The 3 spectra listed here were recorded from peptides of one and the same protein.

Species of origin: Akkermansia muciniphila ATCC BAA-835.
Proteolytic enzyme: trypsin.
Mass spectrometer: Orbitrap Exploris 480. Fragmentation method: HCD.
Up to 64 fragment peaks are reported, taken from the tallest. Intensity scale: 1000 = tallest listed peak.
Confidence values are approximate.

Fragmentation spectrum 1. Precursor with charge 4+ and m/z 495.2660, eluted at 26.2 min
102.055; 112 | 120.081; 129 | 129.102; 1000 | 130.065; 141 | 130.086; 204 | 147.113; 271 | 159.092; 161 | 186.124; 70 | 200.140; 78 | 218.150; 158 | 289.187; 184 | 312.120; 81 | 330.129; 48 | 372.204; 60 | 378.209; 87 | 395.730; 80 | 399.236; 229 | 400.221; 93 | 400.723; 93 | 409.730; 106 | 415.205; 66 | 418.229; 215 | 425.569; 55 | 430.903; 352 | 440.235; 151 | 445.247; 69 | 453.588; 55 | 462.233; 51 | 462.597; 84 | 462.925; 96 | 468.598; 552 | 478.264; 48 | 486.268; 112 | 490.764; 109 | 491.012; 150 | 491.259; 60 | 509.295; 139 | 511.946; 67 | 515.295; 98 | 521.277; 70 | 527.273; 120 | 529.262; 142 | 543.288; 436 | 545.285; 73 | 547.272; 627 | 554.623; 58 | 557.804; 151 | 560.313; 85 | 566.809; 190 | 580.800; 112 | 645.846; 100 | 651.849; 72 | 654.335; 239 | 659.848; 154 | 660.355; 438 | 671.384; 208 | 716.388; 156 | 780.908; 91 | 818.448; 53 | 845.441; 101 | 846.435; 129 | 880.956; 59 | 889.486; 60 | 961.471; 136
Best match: RIESGKFAKDWLEEAAK (high)
Assigned peaks: [(102.055, "imm(E)"), (120.081, "imm(F)"), (129.102, "y1-H2O"), (130.086, "y1-NH3"), (147.113, "y1"), (159.092, "imm(W)"), (186.124, "internal-GK"), (200.140, "y2-H2O"), (218.150, "y2"), (289.187, "y3"), (312.120, "internal-EEA-H2O"), (330.129, "internal-EEA"), (378.209, "b10³⁺"), (399.236, "b3"), (400.221, "y4-H2O"), (400.723, "b7-H2O²⁺"), (409.730, "b7²⁺"), (415.205, "y7-NH3²⁺"), (418.229, "y4"), (440.235, "b11³⁺"), (445.247, "b8²⁺"), (462.233, "internal-FAKD"), (486.268, "b4"), (490.764, "parent-H2O⁴⁺"), (491.012, "parent-NH3⁴⁺"), (491.259, "parent-NH3⁴⁺ M+1"), (509.295, "b9²⁺"), (515.295, "a5"), (527.273, "y14³⁺"), (529.262, "y5-H2O"), (543.288, "b5"), (545.285, "y9²⁺"), (547.272, "y5"), (557.804, "b10-H2O²⁺"), (566.809, "b10²⁺"), (580.800, "y10²⁺"), (654.335, "y11²⁺"), (659.848, "b11²⁺"), (660.355, "y6"), (671.384, "b6"), (716.388, "b12²⁺"), (780.908, "b13²⁺"), (818.448, "b7"), (845.441, "b14²⁺"), (846.435, "y7"), (880.956, "b15²⁺"), (889.486, "b8"), (961.471, "y8")]

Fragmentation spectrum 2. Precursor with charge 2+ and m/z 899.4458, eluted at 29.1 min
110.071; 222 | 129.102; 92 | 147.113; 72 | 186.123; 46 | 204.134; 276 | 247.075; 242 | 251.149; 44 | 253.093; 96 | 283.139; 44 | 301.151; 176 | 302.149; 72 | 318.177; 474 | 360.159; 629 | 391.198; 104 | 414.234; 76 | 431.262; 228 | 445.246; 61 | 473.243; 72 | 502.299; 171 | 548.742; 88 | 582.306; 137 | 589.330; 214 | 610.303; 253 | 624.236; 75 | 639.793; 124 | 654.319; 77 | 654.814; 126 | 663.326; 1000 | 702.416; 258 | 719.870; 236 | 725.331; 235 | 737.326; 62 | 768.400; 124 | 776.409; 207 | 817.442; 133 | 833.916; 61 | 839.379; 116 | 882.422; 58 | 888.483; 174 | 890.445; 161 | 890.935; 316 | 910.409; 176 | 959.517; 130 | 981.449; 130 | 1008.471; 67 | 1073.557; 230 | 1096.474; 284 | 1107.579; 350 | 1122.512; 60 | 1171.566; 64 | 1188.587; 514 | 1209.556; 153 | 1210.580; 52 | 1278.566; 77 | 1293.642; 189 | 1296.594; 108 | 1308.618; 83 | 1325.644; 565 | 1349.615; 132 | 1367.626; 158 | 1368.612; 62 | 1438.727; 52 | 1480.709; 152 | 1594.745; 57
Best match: MDIIHDNAADLSALNGK (high)
Assigned peaks: [(110.071, "imm(H)"), (129.102, "y1-H2O"), (147.113, "y1"), (186.123, "y2-H2O"), (204.134, "y2"), (247.075, "b2"), (251.149, "internal-IH"), (253.093, "internal-HD"), (301.151, "y3-NH3"), (318.177, "y3"), (360.159, "b3"), (414.234, "y4-NH3"), (431.262, "y4"), (445.246, "a4"), (473.243, "b4"), (502.299, "y5"), (548.742, "b10²⁺"), (582.306, "a5"), (589.330, "y6"), (610.303, "b5"), (639.793, "b12-H2O²⁺"), (654.319, "y13-H2O²⁺"), (654.814, "y13-NH3²⁺"), (663.326, "y13²⁺"), (702.416, "y7"), (719.870, "y14²⁺"), (725.331, "b6"), (776.409, "y15²⁺"), (817.442, "y8"), (839.379, "b7"), (888.483, "y9"), (890.445, "parent-H2O²⁺"), (890.935, "parent-NH3²⁺"), (910.409, "b8"), (959.517, "y10"), (981.449, "b9"), (1073.557, "y11"), (1096.474, "b10"), (1171.566, "y12-NH3"), (1188.587, "y12"), (1209.556, "b11"), (1296.594, "b12"), (1308.618, "y13-NH3"), (1325.644, "y13"), (1349.615, "b13-H2O"), (1367.626, "b13"), (1438.727, "y14"), (1480.709, "b14"), (1594.745, "b15")]

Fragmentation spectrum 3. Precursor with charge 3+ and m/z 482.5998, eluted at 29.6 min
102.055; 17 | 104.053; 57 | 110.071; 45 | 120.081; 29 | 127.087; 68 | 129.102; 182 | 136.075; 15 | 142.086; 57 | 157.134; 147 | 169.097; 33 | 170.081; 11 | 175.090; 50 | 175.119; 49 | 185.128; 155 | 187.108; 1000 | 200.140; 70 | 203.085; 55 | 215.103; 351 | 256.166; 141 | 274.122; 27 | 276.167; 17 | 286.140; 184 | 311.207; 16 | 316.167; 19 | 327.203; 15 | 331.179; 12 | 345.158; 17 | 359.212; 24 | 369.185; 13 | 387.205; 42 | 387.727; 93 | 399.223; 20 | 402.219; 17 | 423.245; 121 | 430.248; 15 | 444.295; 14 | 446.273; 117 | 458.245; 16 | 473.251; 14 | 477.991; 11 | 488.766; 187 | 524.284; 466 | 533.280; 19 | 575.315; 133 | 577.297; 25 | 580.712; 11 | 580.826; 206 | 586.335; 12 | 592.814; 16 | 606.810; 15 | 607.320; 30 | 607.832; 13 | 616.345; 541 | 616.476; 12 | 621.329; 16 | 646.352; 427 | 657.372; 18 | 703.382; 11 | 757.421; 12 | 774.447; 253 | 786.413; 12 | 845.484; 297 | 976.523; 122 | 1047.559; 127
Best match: DVALAMAKAEGLTR (high)
Assigned peaks: [(102.055, "imm(E)"), (104.053, "imm(M)"), (157.134, "internal-AL-CO"), (175.090, "internal-AM-CO"), (175.119, "y1"), (185.128, "internal-AL"), (187.108, "a2"), (200.140, "internal-AK"), (203.085, "internal-AM"), (215.103, "b2"), (256.166, "internal-ALA"), (274.122, "internal-AMA"), (276.167, "y2"), (286.140, "b3"), (316.167, "internal-LAM"), (331.179, "internal-MAK"), (387.205, "internal-ALAM"), (387.727, "y7²⁺"), (399.223, "b4"), (402.219, "internal-AMAK"), (423.245, "y8²⁺"), (446.273, "y4"), (488.766, "y9²⁺"), (524.284, "y10²⁺"), (575.315, "y5"), (577.297, "b12-NH3²⁺"), (580.826, "y11²⁺"), (607.832, "y12-NH3²⁺"), (616.345, "y12²⁺"), (646.352, "y6"), (657.372, "y13-NH3²⁺"), (757.421, "y7-NH3"), (774.447, "y7"), (845.484, "y8"), (976.523, "y9"), (1047.559, "y10")]

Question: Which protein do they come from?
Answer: Ketol-acid reductoisomerase (NADP(+)) (ilvC, B2URB8).

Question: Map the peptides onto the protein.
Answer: MDIIHDNAADLSALNGK (1-17), DVALAMAKAEGLTR (161-174), RIESGKFAKDWLEEAAK (279-295).

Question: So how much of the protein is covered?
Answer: Sequence coverage: 48/326 residues, 15%.